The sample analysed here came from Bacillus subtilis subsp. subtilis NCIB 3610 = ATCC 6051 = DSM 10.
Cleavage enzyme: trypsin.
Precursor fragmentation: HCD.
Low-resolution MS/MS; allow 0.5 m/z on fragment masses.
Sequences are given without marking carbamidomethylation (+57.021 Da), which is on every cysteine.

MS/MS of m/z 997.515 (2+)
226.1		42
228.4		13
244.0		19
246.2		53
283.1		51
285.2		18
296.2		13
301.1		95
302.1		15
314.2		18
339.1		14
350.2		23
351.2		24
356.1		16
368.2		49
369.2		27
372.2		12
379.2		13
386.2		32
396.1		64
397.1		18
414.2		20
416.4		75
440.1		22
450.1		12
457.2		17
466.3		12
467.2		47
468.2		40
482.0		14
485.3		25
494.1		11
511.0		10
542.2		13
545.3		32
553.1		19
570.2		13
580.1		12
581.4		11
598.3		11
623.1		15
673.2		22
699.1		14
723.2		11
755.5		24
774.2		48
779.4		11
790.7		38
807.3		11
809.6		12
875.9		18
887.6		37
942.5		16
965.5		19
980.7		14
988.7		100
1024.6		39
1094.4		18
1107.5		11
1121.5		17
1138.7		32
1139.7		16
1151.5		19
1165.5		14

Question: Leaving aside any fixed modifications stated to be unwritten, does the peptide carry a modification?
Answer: Nope.

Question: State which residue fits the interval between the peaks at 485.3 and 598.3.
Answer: For a gap of 113.0, the match is leucine or isoleucine (L/I), with residue mass 113.1.

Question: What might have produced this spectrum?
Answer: ENGLALEENHLTQEGLVK - 99%

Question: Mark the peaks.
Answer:
- b2-18, 226.1
- b2, 244.0
- y2, 246.2
- b3-18, 283.1
- b3, 301.1
- a4, 386.2
- b4, 414.2
- y4, 416.4
- a5, 457.2
- b5-18, 467.2
- b5, 485.3
- y5, 545.3
- a6 or y10^2, 570.2
- b6, 598.3
- y12^2, 699.1
- y13^2, 755.5
- y8, 887.6
- parent-18^2, 988.7
- y9, 1024.6
- b10, 1107.5
- y10, 1138.7
- y10 iso1, 1139.7

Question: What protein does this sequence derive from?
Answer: Energy-coupling factor transporter ATP-binding protein EcfA1 (ecfA, P40735), residues 255 to 272.